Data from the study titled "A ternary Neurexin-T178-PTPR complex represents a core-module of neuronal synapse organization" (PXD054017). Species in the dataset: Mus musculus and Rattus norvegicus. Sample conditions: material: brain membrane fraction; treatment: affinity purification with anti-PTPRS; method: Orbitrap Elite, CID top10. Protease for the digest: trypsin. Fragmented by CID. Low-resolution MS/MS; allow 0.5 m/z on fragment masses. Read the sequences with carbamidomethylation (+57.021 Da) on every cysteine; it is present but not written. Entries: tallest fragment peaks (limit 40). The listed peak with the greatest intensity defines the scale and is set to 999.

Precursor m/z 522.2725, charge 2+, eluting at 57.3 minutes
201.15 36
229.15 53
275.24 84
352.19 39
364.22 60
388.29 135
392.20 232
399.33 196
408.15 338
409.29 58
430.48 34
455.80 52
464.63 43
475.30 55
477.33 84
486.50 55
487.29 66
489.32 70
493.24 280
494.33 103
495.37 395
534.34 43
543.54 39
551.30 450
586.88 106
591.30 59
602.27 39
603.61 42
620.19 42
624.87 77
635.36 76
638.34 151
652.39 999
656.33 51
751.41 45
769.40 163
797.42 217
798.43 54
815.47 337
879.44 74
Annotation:
m/z 201.15: a2
m/z 229.15: b2
m/z 275.24: y2
m/z 364.22: a3
m/z 388.29: y3
m/z 392.20: b3
m/z 399.33: y6-H2O++
m/z 408.15: y6++
m/z 475.30: b4-H2O
m/z 493.24: b4
m/z 494.33: b4 iso1
m/z 534.34: y4-NH3
m/z 551.30: y4
m/z 635.36: y5-NH3
m/z 638.34: b5-H2O
m/z 652.39: y5
m/z 656.33: b5
m/z 751.41: b6-H2O
m/z 769.40: b6
m/z 797.42: y6-H2O
m/z 815.47: y6
m/z 879.44: b7-H2O
Top hit: (fo)-SLYTYIQK [75%] / S(fo)LYTYIQK [15%]
Observed mass: 1042.530 Da